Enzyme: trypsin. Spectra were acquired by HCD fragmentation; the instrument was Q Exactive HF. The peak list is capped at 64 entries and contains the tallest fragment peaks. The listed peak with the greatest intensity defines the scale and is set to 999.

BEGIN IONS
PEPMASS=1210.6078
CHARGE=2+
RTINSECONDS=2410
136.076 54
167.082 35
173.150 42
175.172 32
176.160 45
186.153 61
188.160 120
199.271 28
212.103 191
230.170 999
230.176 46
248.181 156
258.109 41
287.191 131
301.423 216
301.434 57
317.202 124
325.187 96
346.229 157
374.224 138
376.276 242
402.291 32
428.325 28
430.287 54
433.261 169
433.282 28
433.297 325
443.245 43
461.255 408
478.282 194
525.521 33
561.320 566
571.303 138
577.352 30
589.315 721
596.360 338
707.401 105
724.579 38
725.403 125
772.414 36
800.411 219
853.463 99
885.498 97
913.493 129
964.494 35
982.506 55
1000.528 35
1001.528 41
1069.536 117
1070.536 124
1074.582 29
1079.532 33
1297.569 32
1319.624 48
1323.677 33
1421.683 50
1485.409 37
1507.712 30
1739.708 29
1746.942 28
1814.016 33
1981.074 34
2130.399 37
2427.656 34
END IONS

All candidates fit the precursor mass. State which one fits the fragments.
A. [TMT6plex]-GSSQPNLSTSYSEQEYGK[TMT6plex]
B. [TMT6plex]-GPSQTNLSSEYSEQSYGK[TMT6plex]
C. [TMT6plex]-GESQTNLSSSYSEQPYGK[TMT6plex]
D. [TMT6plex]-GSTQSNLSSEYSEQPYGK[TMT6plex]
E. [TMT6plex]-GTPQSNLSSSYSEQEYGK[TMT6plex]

Candidate A.

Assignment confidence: high
Marked peaks: 136.076 (immonium Y); 212.103 (int. PN); 230.170 (intact tag); 258.109 (int. EQ); 287.191 (b1); 325.187 (int. PNL); 346.229 (a2); 374.224 (b2); 376.276 (y1); 433.261 (a3); 433.297 (y2); 443.245 (b3-H2O); 461.255 (b3); 561.320 (a4); 571.303 (b4-H2O); 589.315 (b4); 596.360 (y3); 725.403 (y4); 772.414 (a6); 800.411 (b6); 853.463 (y5); 885.498 (a7); 913.493 (b7); 964.494 (y6-H2O); 982.506 (y6); 1000.528 (b8); 1001.528 (b8 M+1); 1069.536 (y7); 1070.536 (y7 M+1); 1319.624 (y9); 1421.683 (b12-NH3); 1507.712 (y11)